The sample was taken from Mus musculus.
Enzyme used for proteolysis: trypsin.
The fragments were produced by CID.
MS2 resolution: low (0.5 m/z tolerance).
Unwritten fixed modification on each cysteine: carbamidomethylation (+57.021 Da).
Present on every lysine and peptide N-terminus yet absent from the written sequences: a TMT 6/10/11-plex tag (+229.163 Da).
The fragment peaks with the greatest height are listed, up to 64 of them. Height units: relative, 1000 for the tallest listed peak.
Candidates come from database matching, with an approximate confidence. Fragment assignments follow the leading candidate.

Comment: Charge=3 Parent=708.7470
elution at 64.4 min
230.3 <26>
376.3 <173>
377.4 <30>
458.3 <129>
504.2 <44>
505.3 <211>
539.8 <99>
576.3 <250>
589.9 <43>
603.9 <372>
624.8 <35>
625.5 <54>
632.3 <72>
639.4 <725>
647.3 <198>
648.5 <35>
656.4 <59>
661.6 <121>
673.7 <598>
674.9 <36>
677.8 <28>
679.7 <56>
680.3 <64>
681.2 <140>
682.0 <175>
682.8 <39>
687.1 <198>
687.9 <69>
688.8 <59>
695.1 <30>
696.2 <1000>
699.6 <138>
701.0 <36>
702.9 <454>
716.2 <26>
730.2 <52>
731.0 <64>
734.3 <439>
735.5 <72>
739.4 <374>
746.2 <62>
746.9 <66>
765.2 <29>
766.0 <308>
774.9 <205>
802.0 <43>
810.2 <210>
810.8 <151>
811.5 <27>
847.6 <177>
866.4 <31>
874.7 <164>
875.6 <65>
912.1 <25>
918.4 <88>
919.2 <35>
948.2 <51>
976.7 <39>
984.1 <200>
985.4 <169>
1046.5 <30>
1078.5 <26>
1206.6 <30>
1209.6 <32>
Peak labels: y1 +K at 376.3; y2 +E at 505.3; y3 +A at 576.3; y4 +A at 647.3; y5 +S at 734.3; y6 +L at 847.6; y7 +A at 918.4; y8 +Q at 1046.5; y9 +Y at 1209.6; b4^2 at 458.3; b5 +Y at 1078.5; b5^2 at 539.8; b6 +Q at 1206.6; b6^2 at 603.9; b7^2 +A at 639.4; b8^2 +L at 696.2; b9^2 +S at 739.4; b10^2 +A at 774.9; b11^2 +A at 810.2; b12^2 +E at 874.7; b8-H2O^2 at 687.1; b10-H2O^2 at 766.0; prec-H2O^3 at 702.9; y1 iso1 at 377.4; y4 iso1 at 648.5; y5 iso1 at 735.5; y7 iso1 at 919.2
Best candidate: AKQEYQALSAAEK (0.99)
Mass error: -0.2 ppm | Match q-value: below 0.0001 | Protein match: Small ribosomal subunit protein mS27 (Mrps27, Q8BK72) | Residues: 401-413 | Species: Mus musculus | Stretches of unproven order: A1-E4